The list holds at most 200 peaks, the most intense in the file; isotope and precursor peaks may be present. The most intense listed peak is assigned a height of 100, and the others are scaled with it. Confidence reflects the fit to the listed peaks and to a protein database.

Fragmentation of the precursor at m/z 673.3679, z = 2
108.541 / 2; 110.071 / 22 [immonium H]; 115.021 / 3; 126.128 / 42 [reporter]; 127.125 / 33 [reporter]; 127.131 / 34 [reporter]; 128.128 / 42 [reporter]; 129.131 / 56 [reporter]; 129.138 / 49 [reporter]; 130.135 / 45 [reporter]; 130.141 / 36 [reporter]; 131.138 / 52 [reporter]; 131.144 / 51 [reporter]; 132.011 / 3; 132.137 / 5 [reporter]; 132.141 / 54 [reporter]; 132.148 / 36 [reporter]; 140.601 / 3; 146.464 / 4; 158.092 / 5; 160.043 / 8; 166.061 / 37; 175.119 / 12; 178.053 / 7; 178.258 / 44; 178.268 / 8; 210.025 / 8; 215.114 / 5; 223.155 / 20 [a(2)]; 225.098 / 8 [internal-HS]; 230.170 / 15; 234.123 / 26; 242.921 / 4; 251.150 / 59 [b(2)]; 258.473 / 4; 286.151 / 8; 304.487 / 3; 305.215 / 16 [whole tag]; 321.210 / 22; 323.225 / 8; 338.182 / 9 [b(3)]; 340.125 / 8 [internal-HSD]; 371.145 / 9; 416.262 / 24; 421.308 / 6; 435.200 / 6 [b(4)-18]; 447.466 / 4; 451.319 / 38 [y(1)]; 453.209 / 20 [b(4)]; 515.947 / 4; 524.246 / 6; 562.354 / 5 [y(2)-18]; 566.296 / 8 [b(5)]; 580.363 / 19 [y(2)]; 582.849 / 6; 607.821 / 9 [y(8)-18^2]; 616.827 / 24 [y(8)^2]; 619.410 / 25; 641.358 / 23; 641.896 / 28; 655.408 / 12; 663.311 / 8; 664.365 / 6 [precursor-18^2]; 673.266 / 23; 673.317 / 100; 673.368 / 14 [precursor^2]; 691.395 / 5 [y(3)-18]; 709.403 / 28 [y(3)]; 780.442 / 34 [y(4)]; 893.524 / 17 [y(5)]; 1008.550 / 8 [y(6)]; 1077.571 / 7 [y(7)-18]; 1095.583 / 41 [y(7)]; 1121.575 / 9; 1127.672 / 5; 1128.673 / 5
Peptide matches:
  IHSDLAEEK[TMTpro] [99%]
PTMs: a TMTpro tag on K9; Theoretical neutral mass: 1344.7210 Da; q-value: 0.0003; Protein match: Desmoglein-2 (Dsg2, O55111); Protein positions: 78-86; Order not shown by the fragments: none

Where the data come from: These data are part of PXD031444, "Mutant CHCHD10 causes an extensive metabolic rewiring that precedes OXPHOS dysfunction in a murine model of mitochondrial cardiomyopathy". Taxonomy: Mus musculus. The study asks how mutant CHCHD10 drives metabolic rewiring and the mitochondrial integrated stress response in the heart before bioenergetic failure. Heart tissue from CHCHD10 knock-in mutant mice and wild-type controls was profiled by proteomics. Sample conditions: material: heart. The protease used was trypsin. Precursors were fragmented using HCD; instrument: Orbitrap Fusion Lumos.